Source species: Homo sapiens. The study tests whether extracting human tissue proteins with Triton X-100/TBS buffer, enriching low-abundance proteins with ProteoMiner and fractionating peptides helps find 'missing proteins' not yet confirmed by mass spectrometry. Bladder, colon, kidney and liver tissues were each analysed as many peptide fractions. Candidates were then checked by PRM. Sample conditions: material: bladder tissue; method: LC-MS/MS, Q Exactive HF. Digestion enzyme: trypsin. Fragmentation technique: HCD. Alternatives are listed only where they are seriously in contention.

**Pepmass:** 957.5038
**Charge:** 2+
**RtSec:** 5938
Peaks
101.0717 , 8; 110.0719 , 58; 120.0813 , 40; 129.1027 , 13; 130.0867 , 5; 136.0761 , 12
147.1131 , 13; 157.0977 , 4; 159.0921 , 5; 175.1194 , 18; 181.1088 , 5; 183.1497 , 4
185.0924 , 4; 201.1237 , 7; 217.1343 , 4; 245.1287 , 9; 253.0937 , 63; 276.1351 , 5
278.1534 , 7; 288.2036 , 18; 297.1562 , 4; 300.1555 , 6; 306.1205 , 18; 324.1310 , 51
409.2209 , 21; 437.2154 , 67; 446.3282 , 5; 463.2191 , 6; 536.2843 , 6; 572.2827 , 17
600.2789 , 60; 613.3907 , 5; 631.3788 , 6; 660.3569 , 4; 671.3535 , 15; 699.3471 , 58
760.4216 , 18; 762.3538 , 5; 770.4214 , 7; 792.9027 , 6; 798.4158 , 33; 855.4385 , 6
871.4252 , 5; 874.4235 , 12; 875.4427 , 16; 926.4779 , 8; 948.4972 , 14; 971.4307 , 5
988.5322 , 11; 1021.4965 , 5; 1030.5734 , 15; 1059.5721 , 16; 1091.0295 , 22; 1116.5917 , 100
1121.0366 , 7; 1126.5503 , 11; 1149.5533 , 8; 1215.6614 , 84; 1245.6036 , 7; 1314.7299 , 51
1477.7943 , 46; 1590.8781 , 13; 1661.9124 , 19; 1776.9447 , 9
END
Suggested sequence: HDALYVVGALDETLELR
Confidence: very high
Next best: none
Modifications: none
Calculated monoisotopic mass: 1912.9894 Da
Matched intensity: 80%
Residues whose order the peaks leave open: T13-E15
Peaks accounted for: 1116.59 -> y10, 1215.66 -> y11, 437.22 -> b4, 253.09 -> b2, 600.28 -> b5, 110.07 -> immonium H, 699.35 -> b6, 1314.73 -> y12, 324.13 -> b3, 1477.79 -> y13, 798.42 -> b7, 409.22 -> a4, 1661.91 -> y15, 288.20 -> y2, 306.12 -> b3-H2O, 175.12 -> y1, 760.42 -> y6, 572.28 -> a5, 875.44 -> y7, 1059.57 -> y9, 671.35 -> a6, 948.50 -> prec-H2O++, 1590.88 -> y14, 129.10 -> int(VG-CO), 136.08 -> immonium Y, 988.53 -> y8, 1776.94 -> y16, 926.48 -> b9, 770.42 -> a7, 631.38 -> y5, 855.44 -> b8, 463.22 -> int(DALY), 300.16 -> int(DAL), 157.10 -> int(VG)